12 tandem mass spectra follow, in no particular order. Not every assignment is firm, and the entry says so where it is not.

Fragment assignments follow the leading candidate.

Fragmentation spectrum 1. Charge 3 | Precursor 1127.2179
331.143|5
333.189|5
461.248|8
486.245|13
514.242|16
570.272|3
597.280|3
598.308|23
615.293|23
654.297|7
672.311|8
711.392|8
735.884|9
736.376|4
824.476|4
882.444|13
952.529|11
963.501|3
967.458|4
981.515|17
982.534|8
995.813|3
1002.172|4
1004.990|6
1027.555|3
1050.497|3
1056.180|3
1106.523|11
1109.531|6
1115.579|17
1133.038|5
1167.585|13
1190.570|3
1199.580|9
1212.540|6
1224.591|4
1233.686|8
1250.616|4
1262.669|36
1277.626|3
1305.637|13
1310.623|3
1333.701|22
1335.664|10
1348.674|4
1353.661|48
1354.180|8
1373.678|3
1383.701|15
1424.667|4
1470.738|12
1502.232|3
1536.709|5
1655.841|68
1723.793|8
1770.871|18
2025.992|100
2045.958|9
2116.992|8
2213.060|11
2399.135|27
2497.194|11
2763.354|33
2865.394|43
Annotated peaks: y_3 +GTR at 333.189; y_4 +Q at 461.248; y_5 +H at 598.308; y_6 +I at 711.392; y_7 +L at 824.476; y_8 +Q at 952.529; y_9 +Y at 1115.579; y_10 +F at 1262.669; y_11 +A at 1333.701; y_12 +H at 1470.738; y_12^2 at 735.884; y_14 +GQ at 1655.841; y_15 +N[+0.9840] at 1770.871; y_18 +PGT at 2025.992; y_20^2 +GE at 1106.523; y_21^2 +W at 1199.580; y_22 +V at 2497.194; y_23^2 +I at 1305.637; y_24^2 +P at 1354.180; y_26 +TG at 2865.394; b_4 at 514.242; b_5 +T at 615.293; b_6 +G at 672.311; b_8 +PI at 882.444; b_9 +V at 981.515; b_10 +W at 1167.585; b_12 +GE at 1353.661; b_16 at 1723.793; b_19 +GQH at 2045.958; b_20 +A at 2116.992; y_18-NH3^2 at 1004.990; y_21-H2O^2 at 1190.570; y_25-H2O^2 at 1373.678; b_5-H2O at 597.280; b_6-H2O at 654.297; b_9-H2O at 963.501; b_12-H2O at 1335.664; b_20-NH3^2 at 1050.497; b_25-H2O at 2763.354; a_4 at 486.245
Peptide call: VNYHTGPIVWGEPGTN[+0.9840]GQHAFYQLIHQGTR selected as M+1
Reliability: fairly high, 90%

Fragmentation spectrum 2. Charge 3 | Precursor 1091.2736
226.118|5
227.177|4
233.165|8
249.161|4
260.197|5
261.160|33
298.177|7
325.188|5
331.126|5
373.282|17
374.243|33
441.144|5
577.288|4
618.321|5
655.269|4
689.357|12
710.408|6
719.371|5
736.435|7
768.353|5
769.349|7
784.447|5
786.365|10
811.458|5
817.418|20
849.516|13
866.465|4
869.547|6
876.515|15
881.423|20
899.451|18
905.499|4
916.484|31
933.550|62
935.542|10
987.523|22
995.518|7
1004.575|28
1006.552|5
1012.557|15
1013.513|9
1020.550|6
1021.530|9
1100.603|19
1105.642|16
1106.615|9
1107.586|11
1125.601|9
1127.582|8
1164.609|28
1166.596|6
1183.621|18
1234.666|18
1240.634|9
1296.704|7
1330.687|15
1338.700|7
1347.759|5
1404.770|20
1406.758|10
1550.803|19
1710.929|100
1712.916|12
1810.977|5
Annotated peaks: y_2 +IK at 260.197; y_3 +L at 373.282; b_3 +SEN at 331.126; b_7 at 786.365; b_8 +L at 899.451; b_11 +LLD at 1240.634; y_26-NH3^2 at 1347.759; b_6-H2O at 655.269; b_7-H2O at 768.353; b_7-H2O isotope at 769.349
Peptide call: SENVQDLLLLDVTPLSLGIETAGGVM[+15.9949]TILIK selected as M+3
Reliability: low, 55%

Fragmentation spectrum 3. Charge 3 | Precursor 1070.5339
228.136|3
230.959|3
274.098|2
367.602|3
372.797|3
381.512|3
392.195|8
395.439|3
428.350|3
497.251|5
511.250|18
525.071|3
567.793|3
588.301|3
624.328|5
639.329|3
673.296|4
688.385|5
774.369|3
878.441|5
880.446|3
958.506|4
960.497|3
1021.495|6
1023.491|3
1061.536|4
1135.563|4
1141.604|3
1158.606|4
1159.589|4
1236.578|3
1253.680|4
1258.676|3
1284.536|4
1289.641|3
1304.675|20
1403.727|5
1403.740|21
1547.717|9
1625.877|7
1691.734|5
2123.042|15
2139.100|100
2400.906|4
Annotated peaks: y_3 +NMK at 392.195; y_13 at 1547.717; y_13^2 at 774.369; b_8 at 1021.495; b_8^2 at 511.250; b_9^2 +I at 567.793; b_10^2 +L at 624.328; b_11 +G at 1304.675; b_12 +V at 1403.740; b_21^2 at 1158.606
Peptide call: HYLDQLNHILGVLGSPSQDDLNC[+57.0215]IINMK selected as M+2
Reliability: fairly high, 85%

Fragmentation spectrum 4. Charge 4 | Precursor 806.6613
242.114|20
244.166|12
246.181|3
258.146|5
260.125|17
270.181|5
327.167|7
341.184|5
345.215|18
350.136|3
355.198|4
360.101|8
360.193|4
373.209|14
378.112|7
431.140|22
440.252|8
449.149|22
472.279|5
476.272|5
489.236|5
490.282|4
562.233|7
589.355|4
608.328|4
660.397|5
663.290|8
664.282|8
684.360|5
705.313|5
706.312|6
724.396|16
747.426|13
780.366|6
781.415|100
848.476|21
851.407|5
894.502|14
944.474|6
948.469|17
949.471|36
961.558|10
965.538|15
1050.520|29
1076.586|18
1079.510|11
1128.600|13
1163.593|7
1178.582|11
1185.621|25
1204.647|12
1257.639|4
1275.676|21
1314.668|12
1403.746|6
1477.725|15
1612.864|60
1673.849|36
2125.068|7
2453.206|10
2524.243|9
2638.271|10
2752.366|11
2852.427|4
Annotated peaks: y_4 at 490.282; y_5 +H[+57.0215] at 684.360; y_6 +P at 781.415; y_7 +L at 894.502; y_8 +A at 965.538; y_9 +Y at 1128.600; y_10 +G at 1185.621; y_11 +E at 1314.668; y_12 +Y at 1477.725; y_14 +PV at 1673.849; y_18 at 2125.068; y_22 at 2453.206; y_23 +A at 2524.243; y_25 +LD at 2752.366; b_3 +TTG at 260.125; b_4 +I at 373.209; b_5 +V at 472.279; b_3-H2O at 242.114; b_4-H2O at 355.198; a_4 at 345.215; GVT internal at 258.146; GIV internal at 270.181; YEG internal at 350.136; PVY internal at 360.193; PVYE internal at 489.236
Peptide call: TTGIVLDAGDGVTHNVPVYEGYALPH[+57.0215]AIMR
Reliability: medium, 70%

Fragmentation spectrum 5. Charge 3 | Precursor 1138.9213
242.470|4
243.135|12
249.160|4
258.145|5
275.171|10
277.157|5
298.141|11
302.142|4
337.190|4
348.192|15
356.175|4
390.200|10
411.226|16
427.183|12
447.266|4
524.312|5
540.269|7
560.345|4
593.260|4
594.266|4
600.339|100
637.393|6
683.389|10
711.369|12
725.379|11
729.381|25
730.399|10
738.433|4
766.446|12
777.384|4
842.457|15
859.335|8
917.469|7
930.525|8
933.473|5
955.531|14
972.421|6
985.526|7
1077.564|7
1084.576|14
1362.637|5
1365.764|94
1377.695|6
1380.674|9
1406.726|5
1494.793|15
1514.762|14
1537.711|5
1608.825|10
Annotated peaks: y_2 +QK at 275.171; y_3 +D at 390.200; y_5 +PI at 600.339; y_6 +E at 729.381; y_7 +L at 842.457; y_8 +L at 955.531; y_9 +E at 1084.576; y_12 +PAL at 1365.764; y_12^2 at 683.389; y_13 +E at 1494.793; b_2 +YI at 277.157; b_3 +A at 348.192; b_5 +IV at 560.345; b_10 at 1077.564; b_13 +TSD at 1380.674; y_2-NH3 at 258.145; y_4-H2O^2 at 243.135; y_6-H2O at 711.369; b_7-H2O at 730.399; b_9-H2O at 930.525; a_2 at 249.160; PEA internal at 298.141; IEPA internal at 411.226; PEAE internal at 427.183; PEAEI internal at 540.269; PALELL internal at 637.393
Peptide call: YIAIVSTTVETSDPEAEIEPALELLEPIDQK selected as M+1
Reliability: fairly high, 90%

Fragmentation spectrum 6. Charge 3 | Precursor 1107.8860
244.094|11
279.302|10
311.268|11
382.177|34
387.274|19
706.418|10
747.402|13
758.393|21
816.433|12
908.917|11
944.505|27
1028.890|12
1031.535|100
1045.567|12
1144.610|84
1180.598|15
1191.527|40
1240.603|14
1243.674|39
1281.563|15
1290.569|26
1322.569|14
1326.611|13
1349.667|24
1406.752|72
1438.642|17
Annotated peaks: y_3 +VLR at 387.274; y_8 at 944.505; y_9 +S at 1031.535; y_10 +L at 1144.610; y_11 +V at 1243.674; y_12 +Y at 1406.752; b_3 +SFF at 382.177; b_16^2 at 908.917; QD internal at 244.094
Peptide call: SFFLMPGEHLEN[+0.9840]GIQDVYVLSEEEGLVLR
Reliability: medium, 80%
Competing matches: SFFLMPGEHLENGIQDVYVLSEEEGLVLR selected as M+1 [very low, 5%]
The extra dalton could be deamidation or an isotope peak.

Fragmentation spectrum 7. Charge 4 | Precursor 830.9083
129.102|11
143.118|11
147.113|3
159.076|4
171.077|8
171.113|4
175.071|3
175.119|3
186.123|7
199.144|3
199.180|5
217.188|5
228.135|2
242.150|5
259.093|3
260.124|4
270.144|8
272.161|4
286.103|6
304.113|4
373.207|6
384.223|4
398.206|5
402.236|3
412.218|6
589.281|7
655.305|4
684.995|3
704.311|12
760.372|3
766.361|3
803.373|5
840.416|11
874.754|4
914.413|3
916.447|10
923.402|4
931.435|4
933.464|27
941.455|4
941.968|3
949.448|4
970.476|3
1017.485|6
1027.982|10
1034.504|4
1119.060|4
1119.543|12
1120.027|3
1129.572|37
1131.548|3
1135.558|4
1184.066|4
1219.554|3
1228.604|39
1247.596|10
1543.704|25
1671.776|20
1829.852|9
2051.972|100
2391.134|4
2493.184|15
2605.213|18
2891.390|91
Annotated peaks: y_1 +R at 175.119; y_10 at 916.447; y_12 +GR at 1129.572; y_16 at 1543.704; y_18 +GA at 1671.776; y_20^2 +PL at 941.455; y_22 +P[+15.9949]G at 2051.972; y_24^2 +GK at 1119.060; y_27^2 +GAE at 1247.596; y_28^3 +Q at 874.754; y_31 +P[+15.9949]GV at 2891.390; b_2 +GL at 171.113; b_3 +T at 272.161; y_22-H2O^2 at 1017.485; y_28-NH3 at 2605.213; b_5-H2O at 412.218; b_17-NH3^2 at 760.372; a_2 at 143.118; TG internal at 159.076; P[+15.9949]G internal at 171.077; GK internal at 186.123; VQ internal at 228.135; KP[+15.9949] internal at 242.150; TGT internal at 260.124; P[+15.9949]GV internal at 270.144; LTGT internal at 373.207; P[+15.9949]GVQ internal at 398.206
Peptide call: GLTGTP[+15.9949]GVQGAEGKP[+15.9949]GPLGAP[+15.9949]GEDGRP[+15.9949]GPAGSTGTR
Reliability: very low, 35%

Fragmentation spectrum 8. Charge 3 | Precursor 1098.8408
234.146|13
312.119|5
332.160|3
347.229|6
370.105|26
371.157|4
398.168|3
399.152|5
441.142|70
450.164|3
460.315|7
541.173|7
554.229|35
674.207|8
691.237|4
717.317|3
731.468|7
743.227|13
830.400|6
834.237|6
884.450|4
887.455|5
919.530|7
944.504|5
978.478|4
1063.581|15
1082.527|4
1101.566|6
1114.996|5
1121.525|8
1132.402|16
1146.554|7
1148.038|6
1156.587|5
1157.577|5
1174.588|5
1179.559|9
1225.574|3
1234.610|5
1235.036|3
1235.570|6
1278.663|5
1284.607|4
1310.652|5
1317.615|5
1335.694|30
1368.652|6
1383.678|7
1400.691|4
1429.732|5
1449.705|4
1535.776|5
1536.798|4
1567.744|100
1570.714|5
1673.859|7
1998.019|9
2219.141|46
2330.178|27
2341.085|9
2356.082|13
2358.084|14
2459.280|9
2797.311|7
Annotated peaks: no ion series assigned
Peptide call: no confident match

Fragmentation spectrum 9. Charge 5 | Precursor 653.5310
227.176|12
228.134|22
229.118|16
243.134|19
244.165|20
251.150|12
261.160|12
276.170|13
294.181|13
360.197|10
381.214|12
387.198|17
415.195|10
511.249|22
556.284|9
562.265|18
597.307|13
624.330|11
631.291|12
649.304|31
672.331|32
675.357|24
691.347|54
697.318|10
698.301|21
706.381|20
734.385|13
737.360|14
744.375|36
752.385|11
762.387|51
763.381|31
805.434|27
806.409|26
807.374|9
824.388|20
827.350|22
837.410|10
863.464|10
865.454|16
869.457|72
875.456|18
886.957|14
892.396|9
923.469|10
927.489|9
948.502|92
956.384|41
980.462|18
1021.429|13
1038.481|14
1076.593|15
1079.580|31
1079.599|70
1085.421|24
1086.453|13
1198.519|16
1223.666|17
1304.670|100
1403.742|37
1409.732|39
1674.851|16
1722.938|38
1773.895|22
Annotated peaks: y_2 +FK at 294.181; y_3 +S at 381.214; y_8 at 948.502; y_9 +K at 1076.593; y_10 +F at 1223.666; y_11 +W at 1409.732; y_13^2 +SL at 805.434; y_14 +I at 1722.938; b_2 +NI at 228.134; b_7 at 737.360; b_8 +S at 824.388; b_9 +V at 923.469; b_10 +D at 1038.481; y_2-H2O at 276.170; b_8-NH3 at 807.374; b_14-H2O^2 at 697.318
Peptide call: NIIHGSDSVDSANTEISLWFKPEELVSFK selected as M+1
Reliability: fairly high, 85%
Competing matches: NIIHGSDSVDSAN[+0.9840]TEISLWFKPEELVSFK [very low, 5%]
The extra dalton could be deamidation or an isotope peak.

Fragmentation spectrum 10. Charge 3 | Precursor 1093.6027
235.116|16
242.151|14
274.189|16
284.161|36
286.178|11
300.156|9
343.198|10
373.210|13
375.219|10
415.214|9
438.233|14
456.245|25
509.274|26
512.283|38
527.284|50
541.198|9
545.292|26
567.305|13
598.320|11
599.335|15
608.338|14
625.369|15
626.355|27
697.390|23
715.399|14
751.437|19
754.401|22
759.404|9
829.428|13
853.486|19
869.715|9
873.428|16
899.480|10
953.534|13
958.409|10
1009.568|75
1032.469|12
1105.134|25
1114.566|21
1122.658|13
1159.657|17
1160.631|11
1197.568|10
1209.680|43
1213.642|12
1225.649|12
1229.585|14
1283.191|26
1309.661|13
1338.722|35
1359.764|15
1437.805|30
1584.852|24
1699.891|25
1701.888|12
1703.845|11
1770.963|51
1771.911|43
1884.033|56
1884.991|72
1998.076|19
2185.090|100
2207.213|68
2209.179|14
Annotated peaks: y_3 +EVK at 375.219; y_4 +H at 512.283; y_5 +I at 625.369; y_6 +E at 754.401; y_7 +V at 853.486; y_9 +GV at 1009.568; y_10 +L at 1122.658; y_11 +S at 1209.680; y_12 +E at 1338.722; y_13 +V at 1437.805; y_14 +F at 1584.852; y_15 +D at 1699.891; y_16 +A at 1770.963; y_17 +L at 1884.033; y_20 +PLI at 2207.213; y_22^2 +DQ at 1225.649; b_4 at 373.210; b_6 +TA at 545.292; b_8 +VA at 715.399; y_5-NH3 at 608.338; y_21-NH3^2 at 1159.657; b_3-H2O at 284.161; b_5-H2O at 456.245; b_6-H2O at 527.284; b_7-H2O at 626.355; b_8-H2O at 697.390; AVA internal at 242.151; TLA internal at 286.178; ALD internal at 300.156; ATAV internal at 343.198
Peptide call: STLATAVALDQPLILADFVESLGVVEIHEVK selected as M+1
Reliability: high, 99%

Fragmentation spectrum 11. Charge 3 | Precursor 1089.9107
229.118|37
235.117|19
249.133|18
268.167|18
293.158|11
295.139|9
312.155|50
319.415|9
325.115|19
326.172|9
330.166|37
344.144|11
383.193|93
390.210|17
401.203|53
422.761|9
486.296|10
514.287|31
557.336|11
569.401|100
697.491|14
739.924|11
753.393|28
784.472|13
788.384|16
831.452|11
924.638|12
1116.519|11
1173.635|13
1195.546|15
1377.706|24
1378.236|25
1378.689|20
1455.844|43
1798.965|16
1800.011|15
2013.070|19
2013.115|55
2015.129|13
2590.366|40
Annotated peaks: y_5 at 569.401; y_6 +K at 697.491; y_8 +NL at 924.638; y_13 at 1455.844; y_16 +DDL at 1798.965; y_18 +TL at 2013.115; y_21^2 +YGI at 1173.635; y_23 +ED at 2590.366; b_2 +DL at 229.118; b_3 +T at 330.166; b_4 +A at 401.203; b_5 +L at 514.287; b_3-H2O at 312.155; b_4-H2O at 383.193; b_7-H2O at 788.384; LDD internal at 344.144
Peptide call: DLTALYEDYGITLDDLEASLMNLKPVLLK selected as M+1
Reliability: fairly high, 90%

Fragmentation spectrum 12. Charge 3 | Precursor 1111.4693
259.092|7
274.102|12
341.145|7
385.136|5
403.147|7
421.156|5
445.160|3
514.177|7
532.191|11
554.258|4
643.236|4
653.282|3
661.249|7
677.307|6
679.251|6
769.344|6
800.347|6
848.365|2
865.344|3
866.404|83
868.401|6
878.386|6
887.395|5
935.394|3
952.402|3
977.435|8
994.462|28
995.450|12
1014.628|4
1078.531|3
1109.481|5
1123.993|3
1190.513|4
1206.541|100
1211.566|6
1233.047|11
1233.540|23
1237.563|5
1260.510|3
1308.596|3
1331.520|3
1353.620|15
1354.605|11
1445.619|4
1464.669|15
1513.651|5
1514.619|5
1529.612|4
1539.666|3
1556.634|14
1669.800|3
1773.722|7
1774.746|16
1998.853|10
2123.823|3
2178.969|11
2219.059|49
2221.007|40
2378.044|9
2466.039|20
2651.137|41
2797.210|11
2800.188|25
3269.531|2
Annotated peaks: y_4 at 554.258; y_7 +GGT at 769.344; y_8 +P at 866.404; y_9 +Q at 994.462; y_10 +D at 1109.481; y_11 +P at 1206.541; y_12 +F at 1353.620; y_12^2 at 677.307; y_13 +C[+57.0215] at 1513.651; y_15 +PY at 1773.722; y_15^2 at 887.395; y_17 +PQ at 1998.853; y_20 +NQH at 2378.044; y_21^2 +S at 1233.047; y_22 +W at 2651.137; b_3 +SGE at 274.102; b_4 +E at 403.147; b_5 +E at 532.191; b_6 +F at 679.251; b_7 +W at 865.344; b_11 at 1331.520; b_13 +PQ at 1556.634; b_17 at 2123.823; y_9-NH3 at 977.435; y_15-H2O^2 at 878.386; y_19-NH3^2 at 1123.993; b_4-H2O at 385.136; b_5-H2O at 514.177; b_6-H2O at 661.249; EE internal at 259.092; PDQ internal at 341.145; PYC[+57.0215] internal at 421.156; GEEE internal at 445.160; y_21^2 isotope at 1233.540
Peptide call: SGEEEFWSNQHPQPYC[+57.0215]FPDQPGGTSYER selected as M+3
Reliability: high, 99%

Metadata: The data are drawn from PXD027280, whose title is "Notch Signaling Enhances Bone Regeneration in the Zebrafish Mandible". Source organism: Danio rerio. The proteins had been digested by trypsin. Acquisition instrument: Q Exactive HF. Fragment m/z values are singly charged equivalents where a charge could be assigned, and as recorded otherwise.